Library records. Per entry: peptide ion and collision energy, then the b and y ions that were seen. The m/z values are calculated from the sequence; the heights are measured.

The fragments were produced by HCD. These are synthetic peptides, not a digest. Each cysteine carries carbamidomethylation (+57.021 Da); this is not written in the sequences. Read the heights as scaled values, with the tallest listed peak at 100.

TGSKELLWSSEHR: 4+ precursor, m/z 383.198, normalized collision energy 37
-----
156.593   8% <y2^2+>
159.076   13% <b2>
175.119   71% <y1>
264.630   9% <y4^2+>
308.146   7% <y5^2+>
312.178   84% <y2>
374.203   7% <b4>
441.220   17% <y3>
503.246   17% <b5>
528.253   47% <y4>
615.284   100% <y5>
729.414   2% <b7>
801.364   23% <y6>
914.448   3% <y7>
-----

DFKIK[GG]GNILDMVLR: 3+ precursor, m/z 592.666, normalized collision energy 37
-----
175.119   18% <y1>
263.103   5% <b2>
288.203   8% <y2>
387.271   11% <y3>
391.198   5% <b3>
402.224   1% <b6^2+>
487.279   2% <y8^2+>
504.282   11% <b4>
515.789   2% <y9^2+>
518.312   52% <y4>
572.330   2% <b9^2+>
633.339   100% <y5>
746.420   70% <b5>
803.441   4% <b6>
859.507   10% <y7>
917.484   10% <b7>
973.550   3% <y8>
1030.568   16% <b8>
-----

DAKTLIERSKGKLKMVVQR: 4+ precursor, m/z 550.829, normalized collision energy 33
-----
175.119   27% <y1>
187.071   10% <b2>
303.178   8% <y2>
315.166   4% <b3>
380.729   12% <y6^2+>
402.246   21% <y3>
416.214   4% <b4>
437.271   4% <y7^2+>
443.261   2% <b12^3+>
477.298   2% <y12^3+>
480.956   4% <b13^3+>
501.314   31% <y4>
520.312   4% <y13^3+>
523.654   23% <b14^3+>
529.298   4% <b5>
529.829   2% <y9^2+>
558.007   10% <y14^3+>
567.334   8% <b15^3+>
571.830   4% <b10^2+>
595.701   25% <y15^3+>
629.384   100% <y16^3+>
632.355   54% <y5>
664.388   6% <b12^2+>
672.082   33% <y17^3+>
720.930   6% <b13^2+>
760.450   12% <y6>
836.506   2% <y14^2+>
943.572   2% <y16^2+>
-----

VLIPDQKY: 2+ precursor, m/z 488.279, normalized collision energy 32
-----
182.081   3% <y1>
213.160   100% <b2>
310.176   15% <y2>
325.661   18% <y5^2+>
326.244   3% <b3>
382.203   2% <y6^2+>
438.235   14% <y3>
553.262   9% <y4>
650.314   86% <y5>
763.398   27% <y6>
876.483   2% <y7>
-----

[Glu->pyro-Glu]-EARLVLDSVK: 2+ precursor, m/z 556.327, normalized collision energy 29
-----
147.113   100% <y1>
183.076   1% <b2>
246.181   18% <y2>
332.711   4% <b6^2+>
333.213   81% <y3>
339.178   4% <b3>
390.224   4% <b7^2+>
433.740   7% <b8^2+>
448.240   9% <y4>
452.262   2% <b4>
551.330   14% <b5>
561.324   10% <y5>
660.393   4% <y6>
664.414   9% <b6>
773.477   3% <y7>
779.441   57% <b7>
866.473   33% <b8>
965.541   40% <b9>
-----

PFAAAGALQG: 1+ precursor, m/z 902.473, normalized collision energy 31
-----
204.098   17% <y2>
245.128   35% <b2>
316.166   100% <b3>
317.182   10% <y3>
387.203   78% <b4>
388.219   2% <y4>
445.241   2% <y5>
458.240   41% <b5>
515.261   62% <b6>
516.278   8% <y6>
586.298   100% <b7>
587.315   6% <y7>
658.352   2% <y8>
699.382   33% <b8>
827.441   12% <b9>
-----

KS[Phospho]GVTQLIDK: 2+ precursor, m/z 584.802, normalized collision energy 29
-----
147.113   43% <y1>
262.140   100% <y2>
296.101   21% <b2>
375.224   32% <y3>
452.190   3% <b4>
488.308   21% <y4>
616.366   10% <y5>
681.297   18% <b6>
717.414   43% <y6>
794.381   22% <b7>
816.483   12% <y7>
873.504   54% <y8>
907.465   21% <b8>
1022.492   22% <b9>
1040.502   37% <y9>
-----

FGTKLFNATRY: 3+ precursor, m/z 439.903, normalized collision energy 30
-----
182.081   2% <y1>
205.097   19% <b2>
255.637   3% <y4^2+>
306.145   3% <b3>
338.182   11% <y2>
434.240   8% <b4>
439.230   55% <y3>
440.240   25% <b8^2+>
506.782   35% <y8^2+>
510.267   82% <y4>
547.324   19% <b5>
557.306   20% <y9^2+>
585.817   87% <y10^2+>
624.310   80% <y5>
694.392   9% <b6>
771.378   100% <y6>
808.435   3% <b7>
884.462   78% <y7>
1012.557   6% <y8>
-----

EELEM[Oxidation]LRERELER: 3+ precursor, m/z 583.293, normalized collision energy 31
-----
175.119   100% <y1>
259.092   47% <b2>
351.698   45% <y5^2+>
372.177   6% <b3>
416.220   15% <y6^2+>
417.246   19% <y3>
494.270   3% <y7^2+>
546.288   18% <y4>
550.812   11% <y8^2+>
601.795   18% <b9^2+>
624.330   6% <y9^2+>
666.317   15% <b10^2+>
688.851   12% <y10^2+>
722.859   6% <b11^2+>
745.393   21% <y11^2+>
787.380   62% <b12^2+>
1046.482   4% <b8>
-----

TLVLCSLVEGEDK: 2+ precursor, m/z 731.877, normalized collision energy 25
-----
147.113   2% <y1>
215.139   97% <b2>
262.140   7% <y2>
314.207   66% <b3>
391.182   2% <y3>
427.292   14% <b4>
448.204   18% <y4>
518.734   11% <y9^2+>
575.276   13% <y10^2+>
577.246   23% <y5>
587.322   4% <b5>
624.811   21% <y11^2+>
674.354   3% <b6>
676.315   22% <y6>
681.353   3% <y12^2+>
787.438   2% <b7>
789.399   12% <y7>
876.431   45% <y8>
886.507   3% <b8>
1015.549   2% <b9>
1036.462   94% <y9>
1149.546   100% <y10>
1248.614   60% <y11>
-----

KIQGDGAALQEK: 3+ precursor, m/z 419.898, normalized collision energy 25
-----
147.113   12% <y1>
242.186   4% <b2>
259.153   12% <y4^2+>
271.650   1% <b5^2+>
276.155   12% <y2>
294.671   17% <y5^2+>
300.161   3% <b6^2+>
330.190   2% <y6^2+>
335.680   2% <b7^2+>
358.701   1% <y7^2+>
370.245   8% <b3>
371.198   3% <b8^2+>
404.214   33% <y3>
427.266   4% <b4>
517.298   83% <y4>
542.293   9% <b5>
588.335   100% <y5>
599.315   61% <b6>
659.372   4% <y6>
670.352   44% <b7>
716.394   7% <y7>
741.389   22% <b8>
-----

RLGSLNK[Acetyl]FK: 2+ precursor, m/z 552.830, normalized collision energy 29
-----
147.113   50% <y1>
270.192   4% <b2>
294.181   57% <y2>
406.243   90% <b7^2+>
414.246   5% <b4>
464.287   13% <y3>
479.777   6% <b8^2+>
527.330   12% <b5>
578.330   5% <y4>
641.373   35% <b6>
691.414   2% <y5>
811.478   100% <b7>
835.467   9% <y7>
948.551   11% <y8>
958.547   72% <b8>
-----

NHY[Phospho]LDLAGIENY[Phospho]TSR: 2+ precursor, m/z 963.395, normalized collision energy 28
-----
175.119   37% <y1>
252.109   75% <b2>
262.151   14% <y2>
495.139   56% <b3>
608.223   29% <b4>
723.250   44% <b5>
836.334   44% <b6>
849.314   42% <y6>
906.374   47% <y14^2+>
907.371   45% <b7>
964.392   13% <b8>
1019.419   100% <y8>
1090.456   60% <y9>
1203.541   47% <y10>
1318.568   49% <y11>
1431.652   46% <y12>
1674.681   34% <y13>
-----

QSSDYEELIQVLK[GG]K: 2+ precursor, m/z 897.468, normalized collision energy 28
-----
147.113   32% <y1>
216.098   28% <b2>
303.130   8% <b3>
389.251   83% <y2>
418.157   10% <b4>
502.335   70% <y3>
601.403   44% <y4>
729.462   100% <y5>
746.406   9% <y11^2+>
839.305   11% <b7>
842.546   82% <y6>
952.389   10% <b8>
955.630   66% <y7>
1065.474   13% <b9>
1084.672   68% <y8>
1213.715   55% <y9>
1376.778   26% <y10>
1491.805   13% <y11>
1578.837   16% <y12>
-----